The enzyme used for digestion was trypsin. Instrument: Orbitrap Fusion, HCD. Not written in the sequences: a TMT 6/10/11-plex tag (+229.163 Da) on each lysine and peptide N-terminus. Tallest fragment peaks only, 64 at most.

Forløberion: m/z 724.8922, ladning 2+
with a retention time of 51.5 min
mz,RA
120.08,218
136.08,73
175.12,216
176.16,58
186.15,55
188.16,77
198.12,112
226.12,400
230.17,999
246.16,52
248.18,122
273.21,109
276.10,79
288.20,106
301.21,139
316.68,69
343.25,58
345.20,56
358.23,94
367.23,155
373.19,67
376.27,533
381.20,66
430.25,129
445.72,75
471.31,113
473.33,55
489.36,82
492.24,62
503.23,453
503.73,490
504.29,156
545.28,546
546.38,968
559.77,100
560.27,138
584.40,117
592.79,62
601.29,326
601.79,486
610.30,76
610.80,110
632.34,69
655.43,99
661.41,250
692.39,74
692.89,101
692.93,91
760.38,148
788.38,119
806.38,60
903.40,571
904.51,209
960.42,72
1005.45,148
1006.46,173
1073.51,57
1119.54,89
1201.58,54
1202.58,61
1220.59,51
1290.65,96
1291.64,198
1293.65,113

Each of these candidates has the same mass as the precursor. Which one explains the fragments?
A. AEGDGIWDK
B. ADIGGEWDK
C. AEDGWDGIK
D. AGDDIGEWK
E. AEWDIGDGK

AEDGWDGIK, candidate C.

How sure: confident, 99%
Interpreted peaks:
376.27	y(1) +K
489.36	y(2) +I
546.38	y(3) +G
661.41	y(4) +D
904.51	y(6) +GW
301.21	b(1) +A
430.25	b(2) +E
545.28	b(3) +D
788.38	b(5) +GW
903.40	b(6) +D
960.42	b(7) +G
1073.51	b(8) +I
273.21	a(1)
760.38	a(5)
230.17	tag ion